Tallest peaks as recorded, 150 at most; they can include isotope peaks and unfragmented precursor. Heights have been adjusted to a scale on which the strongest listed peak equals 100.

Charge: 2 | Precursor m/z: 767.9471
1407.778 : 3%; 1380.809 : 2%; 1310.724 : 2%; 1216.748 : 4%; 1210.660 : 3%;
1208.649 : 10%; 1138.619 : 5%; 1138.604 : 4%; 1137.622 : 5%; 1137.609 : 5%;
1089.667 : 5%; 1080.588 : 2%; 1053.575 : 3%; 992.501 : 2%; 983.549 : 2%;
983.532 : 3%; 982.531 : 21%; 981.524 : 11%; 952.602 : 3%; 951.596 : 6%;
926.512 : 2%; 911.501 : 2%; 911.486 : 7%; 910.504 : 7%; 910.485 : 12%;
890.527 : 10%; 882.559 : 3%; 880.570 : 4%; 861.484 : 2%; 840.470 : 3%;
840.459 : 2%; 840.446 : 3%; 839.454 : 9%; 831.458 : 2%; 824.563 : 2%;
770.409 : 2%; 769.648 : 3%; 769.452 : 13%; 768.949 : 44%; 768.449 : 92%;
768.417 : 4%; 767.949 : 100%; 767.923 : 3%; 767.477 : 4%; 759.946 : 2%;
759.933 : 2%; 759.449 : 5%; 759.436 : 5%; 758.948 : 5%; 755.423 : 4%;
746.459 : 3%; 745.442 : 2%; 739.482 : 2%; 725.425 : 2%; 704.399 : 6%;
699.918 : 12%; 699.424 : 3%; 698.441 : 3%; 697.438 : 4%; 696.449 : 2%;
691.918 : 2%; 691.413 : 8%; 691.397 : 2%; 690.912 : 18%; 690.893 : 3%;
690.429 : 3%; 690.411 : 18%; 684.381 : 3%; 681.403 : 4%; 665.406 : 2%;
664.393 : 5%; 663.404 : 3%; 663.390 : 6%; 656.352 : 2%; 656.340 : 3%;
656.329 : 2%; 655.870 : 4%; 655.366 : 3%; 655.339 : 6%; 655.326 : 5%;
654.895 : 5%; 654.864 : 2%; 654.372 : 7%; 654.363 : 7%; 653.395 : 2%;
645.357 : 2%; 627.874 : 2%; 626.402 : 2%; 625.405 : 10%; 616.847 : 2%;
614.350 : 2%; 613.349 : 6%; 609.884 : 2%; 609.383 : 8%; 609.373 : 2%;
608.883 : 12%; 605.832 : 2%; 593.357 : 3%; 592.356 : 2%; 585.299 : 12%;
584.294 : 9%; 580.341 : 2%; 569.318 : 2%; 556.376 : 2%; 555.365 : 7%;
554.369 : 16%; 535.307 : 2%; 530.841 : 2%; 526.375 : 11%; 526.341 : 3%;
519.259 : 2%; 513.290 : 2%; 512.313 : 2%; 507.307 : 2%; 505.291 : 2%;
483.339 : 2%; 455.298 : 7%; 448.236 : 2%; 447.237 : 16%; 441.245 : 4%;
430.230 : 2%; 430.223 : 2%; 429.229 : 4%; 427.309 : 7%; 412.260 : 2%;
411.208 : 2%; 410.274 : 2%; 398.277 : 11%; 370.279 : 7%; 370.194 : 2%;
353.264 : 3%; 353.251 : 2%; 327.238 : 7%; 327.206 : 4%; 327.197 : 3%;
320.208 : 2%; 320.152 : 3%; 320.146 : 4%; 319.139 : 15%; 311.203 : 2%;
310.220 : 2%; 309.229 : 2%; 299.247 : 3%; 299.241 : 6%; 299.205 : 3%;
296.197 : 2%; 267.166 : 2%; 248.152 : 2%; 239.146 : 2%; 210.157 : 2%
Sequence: KVVAGVAAALAHKYH, probability 0.99
Modifications: none; Chemical formula: C71H115N21O17; Bond coverage: 12 of 14; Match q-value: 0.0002; Taxon: Mus musculus; Neutral mass: 1533.880 Da; Order not shown by the fragments: K1-V2, A9-L10
Labelled peaks:
mz,ion
210.157,b(2)-H2O
299.247,a(3)
309.229,b(3)-H2O
319.139,y(2)
327.206,internal-VVAG
327.238,b(3)
370.279,a(4)
398.277,b(4)
447.237,y(3)
448.236,y(3)+i
455.298,b(5)
526.375,a(6)
554.369,b(6)
569.318,y(11)^2
584.294,y(4)
608.883,b(13)^2
609.383,b(13)^2+i
609.884,b(13)^2+2i
625.405,b(7)
654.363,y(13)^2
654.864,y(13)^2+i
655.326,y(5)
681.403,b(14)-H2O^2
690.411,b(14)^2
690.912,b(14)^2+i
691.413,b(14)^2+2i
691.918,b(14)^2+3i
696.449,b(8)
758.948,precursor-H2O^2
759.436,precursor-NH3^2
759.449,precursor-H2O^2+i
759.933,precursor-NH3^2+i
759.946,precursor-H2O^2+2i
767.949,precursor^2
768.449,precursor^2+i
768.949,precursor^2+2i
769.452,precursor^2+3i
839.454,y(7)
840.459,y(7)+i
880.570,b(10)
910.485,y(8)
911.486,y(8)+i
951.596,b(11)
952.602,b(11)+i
981.524,y(9)
1080.588,y(10)
1137.622,y(11)
1138.619,y(11)+i
1208.649,y(12)
1216.748,b(13)

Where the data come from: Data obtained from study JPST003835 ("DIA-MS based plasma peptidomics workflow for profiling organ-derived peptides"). Derived from Mus musculus. Conditions of this sample: material: kidney; extract: endogenous peptide extract. The peptides were measured without protease digestion. Run on timsTOF HT.